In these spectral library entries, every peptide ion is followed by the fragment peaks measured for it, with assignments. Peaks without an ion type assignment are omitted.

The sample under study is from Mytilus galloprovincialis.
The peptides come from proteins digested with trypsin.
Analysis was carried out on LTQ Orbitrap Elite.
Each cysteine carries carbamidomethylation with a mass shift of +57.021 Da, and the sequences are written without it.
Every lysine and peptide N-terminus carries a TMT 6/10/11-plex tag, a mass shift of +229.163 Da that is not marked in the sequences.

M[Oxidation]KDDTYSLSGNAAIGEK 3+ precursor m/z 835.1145
136.08 7 immonium Y
230.17 95 whole tag
376.28 38 y1
482.76 5 b4^2
505.32 14 y2
562.34 100 y3
614.82 7 b6^2
658.33 8 b7^2
675.42 47 y4
746.46 34 y5
785.49 28 b3-64
817.50 63 y6
900.52 77 b4-64
1001.56 27 b5-64
Confidence in the match: 0.99